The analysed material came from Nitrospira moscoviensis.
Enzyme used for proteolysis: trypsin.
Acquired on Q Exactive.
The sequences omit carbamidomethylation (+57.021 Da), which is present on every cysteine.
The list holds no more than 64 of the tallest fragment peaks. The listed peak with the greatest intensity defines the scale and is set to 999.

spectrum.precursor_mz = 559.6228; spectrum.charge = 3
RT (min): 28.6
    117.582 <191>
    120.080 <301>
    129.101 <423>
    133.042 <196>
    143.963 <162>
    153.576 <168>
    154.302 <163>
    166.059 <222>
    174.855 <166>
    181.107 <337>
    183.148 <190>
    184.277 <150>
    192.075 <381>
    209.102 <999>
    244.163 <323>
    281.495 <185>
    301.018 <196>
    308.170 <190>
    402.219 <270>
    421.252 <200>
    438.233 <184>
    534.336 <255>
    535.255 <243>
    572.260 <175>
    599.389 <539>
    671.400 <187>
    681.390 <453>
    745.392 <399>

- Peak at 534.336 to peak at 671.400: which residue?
  With a residue mass of 137.059, histidine (H) matches the gap of 137.064.

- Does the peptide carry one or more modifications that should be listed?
  Yes, namely oxidation on M12.

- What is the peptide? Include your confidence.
  AHVLIHCTPIGM[+15.9949]SPK (99%)

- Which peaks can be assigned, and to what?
  129.101 y1-H2O
133.042 imm. C(cam)
181.107 a2
209.102 b2
244.163 y2
308.170 b3
421.252 b4
534.336 b5
535.255 y5
572.260 y10++
671.400 b6
681.390 y7-CH4SO
745.392 y7

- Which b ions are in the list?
  b2, b3, b4, b5 and b6.

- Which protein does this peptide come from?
  Shikimate dehydrogenase (NADP(+)) (aroE, A0A0K2G7A2), residues 196 to 210.

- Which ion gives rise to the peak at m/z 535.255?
  Identity of m/z 535.255: y5 - the last 5 residues (GMSPK), charge 1+.

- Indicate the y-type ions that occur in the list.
  y2, y5, y7 and y10.